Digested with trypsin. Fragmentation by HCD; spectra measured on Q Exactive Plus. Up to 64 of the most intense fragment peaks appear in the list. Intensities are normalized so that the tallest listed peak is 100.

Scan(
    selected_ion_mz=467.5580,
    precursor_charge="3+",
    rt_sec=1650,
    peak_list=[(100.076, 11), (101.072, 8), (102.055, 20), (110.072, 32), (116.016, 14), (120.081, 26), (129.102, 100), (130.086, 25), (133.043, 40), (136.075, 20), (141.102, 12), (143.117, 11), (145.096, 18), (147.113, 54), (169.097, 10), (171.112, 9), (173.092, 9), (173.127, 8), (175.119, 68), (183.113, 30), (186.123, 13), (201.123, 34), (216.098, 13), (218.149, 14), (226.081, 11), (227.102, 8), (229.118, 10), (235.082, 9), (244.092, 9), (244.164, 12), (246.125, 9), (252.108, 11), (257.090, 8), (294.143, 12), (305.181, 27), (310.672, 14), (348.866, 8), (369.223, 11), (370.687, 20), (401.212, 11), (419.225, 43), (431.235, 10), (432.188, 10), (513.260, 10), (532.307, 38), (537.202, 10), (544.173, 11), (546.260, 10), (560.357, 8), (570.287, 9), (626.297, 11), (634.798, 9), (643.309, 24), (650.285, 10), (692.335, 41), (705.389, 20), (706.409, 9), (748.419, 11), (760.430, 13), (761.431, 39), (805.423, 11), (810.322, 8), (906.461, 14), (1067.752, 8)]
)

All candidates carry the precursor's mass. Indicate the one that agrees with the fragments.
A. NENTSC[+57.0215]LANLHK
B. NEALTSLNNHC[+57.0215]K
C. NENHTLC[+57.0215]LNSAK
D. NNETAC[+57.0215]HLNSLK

Best fit: C
Matched fragment ions of the b and y series: 2 for A, 2 for B, 9 for C and 1 for D.

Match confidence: secure
Assignments: immonium E = 102.055; immonium H = 110.072; y1-H2O = 129.102; y1-NH3 = 130.086; immonium C(cam) = 133.043; y1 = 147.113; y2-NH3 = 201.123; a2 = 216.098; y2 = 218.149; b2-H2O = 226.081; b2 = 244.092; y3 = 305.181; y4-H2O = 401.212; y4 = 419.225; y9-H2O++ = 513.260; y5 = 532.307; y10-H2O++ = 570.287; y6 = 692.335; y7 = 805.423; y8 = 906.461